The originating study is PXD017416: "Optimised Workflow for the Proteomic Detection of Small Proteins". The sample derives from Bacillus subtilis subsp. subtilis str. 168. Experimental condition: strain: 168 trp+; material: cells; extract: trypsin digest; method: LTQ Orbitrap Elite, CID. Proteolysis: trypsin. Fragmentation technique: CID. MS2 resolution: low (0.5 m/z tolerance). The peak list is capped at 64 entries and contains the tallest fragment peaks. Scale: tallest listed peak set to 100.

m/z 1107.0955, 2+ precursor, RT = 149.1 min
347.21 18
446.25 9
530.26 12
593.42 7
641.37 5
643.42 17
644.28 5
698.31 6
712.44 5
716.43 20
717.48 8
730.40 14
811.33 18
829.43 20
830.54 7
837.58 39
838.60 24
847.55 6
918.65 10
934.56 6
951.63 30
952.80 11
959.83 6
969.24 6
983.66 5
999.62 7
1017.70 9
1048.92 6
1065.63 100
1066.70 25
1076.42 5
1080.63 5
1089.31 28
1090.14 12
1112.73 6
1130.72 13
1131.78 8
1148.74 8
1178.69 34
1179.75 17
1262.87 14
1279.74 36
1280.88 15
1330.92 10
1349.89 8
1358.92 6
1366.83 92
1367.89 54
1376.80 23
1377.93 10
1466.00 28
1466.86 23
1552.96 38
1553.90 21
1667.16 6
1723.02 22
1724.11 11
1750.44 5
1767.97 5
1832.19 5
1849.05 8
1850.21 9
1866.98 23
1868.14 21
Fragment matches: [(1065.63, "y_9"), (1366.83, "y_12"), (1367.89, "y_12 iso1"), (837.58, "y_7"), (1552.96, "y_14"), (1279.74, "y_11"), (1178.69, "y_10"), (951.63, "y_8"), (1466.00, "y_13"), (1066.70, "y_9 iso1"), (838.60, "y_7 iso1"), (1866.98, "b_17"), (1466.86, "y_13 iso1"), (1376.80, "b_13"), (1723.02, "y_16"), (1868.14, "b_17 iso1"), (1553.90, "y_14 iso1"), (829.43, "b_8-H2O"), (347.21, "y_3"), (1179.75, "y_10 iso1"), (643.42, "b_6-H2O"), (1280.88, "y_11 iso1"), (730.40, "b_7-H2O"), (1262.87, "b_12"), (1130.72, "b_11-H2O"), (530.26, "b_5-H2O"), (1724.11, "y_16 iso1"), (952.80, "y_8 iso1"), (1377.93, "b_13 iso1"), (918.65, "y_17^2"), (1017.70, "b_10-H2O"), (1850.21, "b_17-H2O iso1"), (446.25, "y_4"), (1849.05, "b_17-H2O"), (1148.74, "b_11"), (1131.78, "b_11-H2O iso1"), (1349.89, "y_12-NH3"), (593.42, "y_5"), (969.24, "y_18^2"), (847.55, "b_8"), (644.28, "b_6-H2O iso1"), (1767.97, "b_16")]
Candidate: EFTIGLSVSTLNNPFFVSLK 99%
Modified residues: none | Precursor mass error: -0.7 ppm | Intensity explained: 83% | Source protein: Ribose import binding protein RbsB (rbsB, P36949) | Measured neutral mass: 2212.176 Da